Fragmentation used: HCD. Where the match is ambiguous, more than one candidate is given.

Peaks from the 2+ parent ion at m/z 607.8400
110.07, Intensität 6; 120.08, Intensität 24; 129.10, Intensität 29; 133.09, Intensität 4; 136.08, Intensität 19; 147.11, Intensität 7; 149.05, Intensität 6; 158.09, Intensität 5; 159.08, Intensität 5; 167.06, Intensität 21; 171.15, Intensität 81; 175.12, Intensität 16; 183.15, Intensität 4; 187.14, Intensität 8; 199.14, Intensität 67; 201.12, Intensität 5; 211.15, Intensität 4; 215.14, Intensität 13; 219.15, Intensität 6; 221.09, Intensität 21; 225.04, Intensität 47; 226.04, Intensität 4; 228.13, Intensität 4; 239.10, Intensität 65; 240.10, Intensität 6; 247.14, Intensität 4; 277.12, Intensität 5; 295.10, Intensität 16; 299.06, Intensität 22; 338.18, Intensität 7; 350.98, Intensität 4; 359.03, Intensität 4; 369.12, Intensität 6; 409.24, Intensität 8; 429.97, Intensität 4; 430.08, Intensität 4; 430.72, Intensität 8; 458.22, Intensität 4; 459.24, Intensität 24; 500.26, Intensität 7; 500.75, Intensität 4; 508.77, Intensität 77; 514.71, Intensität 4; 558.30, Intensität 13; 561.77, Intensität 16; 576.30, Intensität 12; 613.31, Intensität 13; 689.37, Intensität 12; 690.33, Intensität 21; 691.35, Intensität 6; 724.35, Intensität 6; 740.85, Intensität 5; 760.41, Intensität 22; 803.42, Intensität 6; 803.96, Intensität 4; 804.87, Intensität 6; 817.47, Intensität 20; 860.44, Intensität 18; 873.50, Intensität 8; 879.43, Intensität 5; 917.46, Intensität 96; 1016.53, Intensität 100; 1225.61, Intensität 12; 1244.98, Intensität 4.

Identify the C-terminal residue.
R, arginine.

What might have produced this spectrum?
VVVGGLNTHYR, 90%

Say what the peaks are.
imm(H) = 110.07; imm(Y) = 136.08; y1-NH3+ = 158.09; a2+ = 171.15; y1+ = 175.12; b2+ = 199.14; internal LN = 228.13; y2+ = 338.18; y7++ = 430.72; y3-NH3+ = 458.22; y8++ = 459.24; y9-NH3++ = 500.26; y9++ = 508.77; y10++ = 558.30; y4+ = 576.30; y5+ = 690.33; y6+ = 803.42; y7+ = 860.44; y8+ = 917.46; y9+ = 1016.53

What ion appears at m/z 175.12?
It is y1+ at m/z 175.12: the last residue (R), charge 1+.

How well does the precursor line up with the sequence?
theoretical_mz=607.8357; error=+7.1 ppm.

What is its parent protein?
Large ribosomal subunit protein uL24m (MRPL24, Q96A35), residues 86 to 96.